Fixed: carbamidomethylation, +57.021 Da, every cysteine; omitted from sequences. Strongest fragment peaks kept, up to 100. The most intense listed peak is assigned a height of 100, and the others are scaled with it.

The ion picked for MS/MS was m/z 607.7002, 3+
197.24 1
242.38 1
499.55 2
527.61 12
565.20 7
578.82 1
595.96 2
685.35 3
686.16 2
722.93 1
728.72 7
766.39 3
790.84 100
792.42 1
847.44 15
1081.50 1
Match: KIPIVDEVSLIDKVPR
Confidence: 0.90
Modifications: none
Share of listed intensity explained: 89%
Bond coverage: 4 of 15
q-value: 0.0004
Measured neutral mass: 1820.079 Da
Order not fixed by the main ion series: P3-I4, V5-D12, K13-R16
Assignments:
y4+: 499.55
y12++: 685.35
y14++: 790.84
y14+++: 527.61
y15++: 847.44
y15+++: 565.20
b14-H2O++: 766.39

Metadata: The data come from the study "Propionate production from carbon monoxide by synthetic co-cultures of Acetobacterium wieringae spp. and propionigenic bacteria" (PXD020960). Species listed for the study: Acetobacterium wieringae and Anaerotignum neopropionicum DSM 3847. The sample: strain: Acetobacterium wieringae strain JM + Anaerotignum neopropionicum DSM 3847; material: cell pellet; treatment: carbon monoxide with 20 mM acetate; medium: basal medium with 1 mM formate, 0.1 g/L yeast extract, 20 mM acetate, CO/N2/CO2 (50:30:20) headspace; time: day 4; extract: SDS lysate, in-gel trypsin digest; fraction: gel slice 2. Protein cleavage by trypsin. Run on LTQ Orbitrap, fragmented with CID. Fragment m/z values are accurate only to about 0.5.